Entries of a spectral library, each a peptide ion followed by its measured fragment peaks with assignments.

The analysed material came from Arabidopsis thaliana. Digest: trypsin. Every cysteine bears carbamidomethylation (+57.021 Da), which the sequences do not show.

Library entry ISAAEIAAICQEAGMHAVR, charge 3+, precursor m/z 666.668
143.082	1	?
147.113	1	?
149.045	3	?
159.076	2	?
167.056	7	?
173.129	2	a2
175.118	1	y1
183.113	2	b2-H2O
197.128	1	?
201.087	3	?
201.124	2	b2
215.139	2	?
216.187	1	?
221.085	3	?
225.043	11	?
230.114	1	internal SAA
239.095	11	?
254.151	2	b3-H2O
272.124	4	internal AAE
272.159	2	b3
274.189	1	y2
285.011	9	?
289.094	1	?
294.181	3	?
299.061	9	?
341.016	7	?
341.147	2	?
355.070	28	?
359.029	100	?
373.081	3	?
385.211	2	internal AAEI
400.025	4	?
418.995	4	?
429.088	37	?
470.272	3	?
491.236	2	y9-NH3^2+
494.257	2	?
503.065	2	?
579.765	3	y10^2+
614.318	2	?
636.305	2	y11^2+
670.350	3	y6
671.819	5	y12^2+
707.336	2	y13^2+
741.377	4	y7
763.892	2	y14^2+
825.468	2	?
840.473	3	b9
864.445	3	?
870.431	4	y8
879.082	2	?
998.488	3	y9
1040.552	7	?
1158.519	14	y10
1271.610	3	y11
1342.649	4	y12
1413.671	5	y13
P(correct): 0.99